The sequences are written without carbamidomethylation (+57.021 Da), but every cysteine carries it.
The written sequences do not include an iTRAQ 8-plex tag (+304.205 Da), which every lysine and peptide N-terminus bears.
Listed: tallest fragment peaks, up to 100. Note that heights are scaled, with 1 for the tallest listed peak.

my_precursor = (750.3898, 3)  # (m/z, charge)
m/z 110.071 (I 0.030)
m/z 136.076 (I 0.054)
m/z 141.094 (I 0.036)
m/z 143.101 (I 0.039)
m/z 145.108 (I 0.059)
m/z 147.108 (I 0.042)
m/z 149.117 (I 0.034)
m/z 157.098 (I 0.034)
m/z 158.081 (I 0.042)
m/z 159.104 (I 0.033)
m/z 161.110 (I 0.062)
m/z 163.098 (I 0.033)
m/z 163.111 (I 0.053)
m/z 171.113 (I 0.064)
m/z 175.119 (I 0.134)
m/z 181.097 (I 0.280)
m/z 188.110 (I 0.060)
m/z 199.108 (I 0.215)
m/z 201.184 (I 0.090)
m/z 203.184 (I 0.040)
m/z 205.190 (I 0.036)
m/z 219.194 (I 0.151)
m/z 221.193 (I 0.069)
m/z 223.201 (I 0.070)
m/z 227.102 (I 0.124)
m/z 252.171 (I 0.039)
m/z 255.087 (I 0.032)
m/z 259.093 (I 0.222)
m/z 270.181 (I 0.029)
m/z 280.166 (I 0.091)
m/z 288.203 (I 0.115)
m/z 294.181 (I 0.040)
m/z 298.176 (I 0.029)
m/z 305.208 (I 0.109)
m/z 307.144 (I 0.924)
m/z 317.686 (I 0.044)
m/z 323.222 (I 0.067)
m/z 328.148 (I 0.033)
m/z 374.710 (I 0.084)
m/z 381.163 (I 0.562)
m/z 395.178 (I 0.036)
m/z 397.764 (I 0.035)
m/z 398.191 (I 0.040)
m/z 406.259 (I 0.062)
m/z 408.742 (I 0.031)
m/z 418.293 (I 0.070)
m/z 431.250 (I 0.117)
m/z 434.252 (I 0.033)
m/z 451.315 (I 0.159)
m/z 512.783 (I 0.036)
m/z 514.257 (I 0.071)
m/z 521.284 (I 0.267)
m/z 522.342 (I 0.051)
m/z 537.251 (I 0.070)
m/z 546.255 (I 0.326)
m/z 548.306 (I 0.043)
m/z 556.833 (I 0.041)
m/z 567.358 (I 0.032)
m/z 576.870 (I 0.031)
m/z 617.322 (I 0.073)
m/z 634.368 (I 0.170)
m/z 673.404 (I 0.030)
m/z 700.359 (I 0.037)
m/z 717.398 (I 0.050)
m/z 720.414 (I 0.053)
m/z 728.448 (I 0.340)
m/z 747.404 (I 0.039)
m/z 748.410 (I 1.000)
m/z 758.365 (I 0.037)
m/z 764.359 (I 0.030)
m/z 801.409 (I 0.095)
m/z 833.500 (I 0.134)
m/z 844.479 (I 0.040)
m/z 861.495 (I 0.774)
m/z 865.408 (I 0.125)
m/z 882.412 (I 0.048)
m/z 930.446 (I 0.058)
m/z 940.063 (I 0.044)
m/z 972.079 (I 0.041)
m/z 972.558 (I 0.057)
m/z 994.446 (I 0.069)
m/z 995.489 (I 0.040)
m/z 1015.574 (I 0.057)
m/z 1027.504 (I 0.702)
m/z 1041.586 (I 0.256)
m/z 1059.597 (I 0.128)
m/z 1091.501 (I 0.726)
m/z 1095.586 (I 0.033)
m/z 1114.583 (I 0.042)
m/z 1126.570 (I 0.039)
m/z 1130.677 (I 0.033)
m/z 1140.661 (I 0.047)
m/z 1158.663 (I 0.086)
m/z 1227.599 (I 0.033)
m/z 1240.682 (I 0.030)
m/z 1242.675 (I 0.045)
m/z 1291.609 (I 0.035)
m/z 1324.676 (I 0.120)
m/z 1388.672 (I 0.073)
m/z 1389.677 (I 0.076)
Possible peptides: {"TDLNLPTVPETM(ox)AEEIR": "99%"}
Monoisotopic mass: 2248.1564 Da
Error: -3.9 ppm
Explained intensity: 52%
Source protein: Eukaryotic translation initiation factor 5A (PHATRDRAFT_17954, B7FR46)
Organism: Phaeodactylum tricornutum
Measured neutral mass: 2248.148 Da
Labelled peaks: 175.119 is y1+; 280.166 is int PTV-H2O; 288.203 is y2+; 298.176 is int PTV; 328.148 is int PET; 406.259 is b1+; 514.257 is y9-CH4SO++; 521.284 is b2+; 537.251 is y9-H2O++; 546.255 is y9++; 617.322 is y5+; 634.368 is b3+; 700.359 is y6-CH4SO+; 720.414 is a4+; 748.410 is b4+; 764.359 is y6+; 801.409 is y7-CH4SO+; 833.500 is a5+; 844.479 is b5-NH3+; 861.495 is b5+; 865.408 is y7+; 930.446 is y8-CH4SO+; 994.446 is y8+; 1027.504 is y9-CH4SO+; 1041.586 is b7-H2O+; 1059.597 is b7+; 1091.501 is y9+; 1126.570 is y10-CH4SO+; 1140.661 is b8-H2O+; 1158.663 is b8+; 1291.609 is y11+; 1324.676 is y12-CH4SO+; 1388.672 is y12+; 1389.677 is y12+ isotope

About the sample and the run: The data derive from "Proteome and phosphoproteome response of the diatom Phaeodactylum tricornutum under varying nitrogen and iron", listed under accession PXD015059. Derived from Phaeodactylum tricornutum. Sample conditions: material: cells. Protease used: trypsin. Data were collected on LTQ Orbitrap Velos.